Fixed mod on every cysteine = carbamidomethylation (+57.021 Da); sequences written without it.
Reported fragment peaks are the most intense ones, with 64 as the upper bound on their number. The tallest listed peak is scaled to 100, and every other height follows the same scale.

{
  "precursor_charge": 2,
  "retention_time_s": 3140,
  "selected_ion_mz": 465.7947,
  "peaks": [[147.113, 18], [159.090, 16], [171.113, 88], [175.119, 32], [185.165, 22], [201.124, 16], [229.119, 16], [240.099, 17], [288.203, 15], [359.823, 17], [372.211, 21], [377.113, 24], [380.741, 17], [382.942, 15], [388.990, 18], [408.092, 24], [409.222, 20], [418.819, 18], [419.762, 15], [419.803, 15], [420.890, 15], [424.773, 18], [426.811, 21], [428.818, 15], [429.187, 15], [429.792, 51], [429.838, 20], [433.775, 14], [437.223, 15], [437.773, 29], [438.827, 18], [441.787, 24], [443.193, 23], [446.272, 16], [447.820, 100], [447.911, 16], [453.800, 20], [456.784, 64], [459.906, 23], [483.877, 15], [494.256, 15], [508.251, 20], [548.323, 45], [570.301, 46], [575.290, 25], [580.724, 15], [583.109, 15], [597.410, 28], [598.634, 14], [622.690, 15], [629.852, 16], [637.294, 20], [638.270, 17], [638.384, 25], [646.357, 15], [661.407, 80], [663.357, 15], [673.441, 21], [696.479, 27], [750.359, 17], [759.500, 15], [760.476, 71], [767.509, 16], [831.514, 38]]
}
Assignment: VAVLM(+15.99)ILR [99%]
Modified residues: oxidation on M5
Calculated mass: 929.5732 Da
Error: +1.8 ppm
Backbone bonds with an ion: 6 of 7
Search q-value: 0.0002
Protein: AP2 domain transcription factor AP2VIIa-6 (AP2VIIA6, S8F2Z9)
Position in protein: 2342-2349
Precursor neutral mass: 929.575 Da
Order not shown by the fragments: M5-I6
Labelled peaks: y1 = 175.119, y2 = 288.203, y4 = 548.323, y5 = 661.407, y6 = 760.476, y6²⁺ = 380.741, y7 = 831.514, b2 = 171.113, y5-CH4SO = 597.410, y6-CH4SO = 696.479, y7-CH4SO = 767.509, prec-H2O²⁺ = 456.784

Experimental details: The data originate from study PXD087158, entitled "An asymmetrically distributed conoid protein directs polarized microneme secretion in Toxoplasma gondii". Organism of origin: Toxoplasma gondii ME49. Sample conditions: extract: streptavidin enrichment of biotinylated proteins, in-gel tryptic digest. enzyme=trypsin.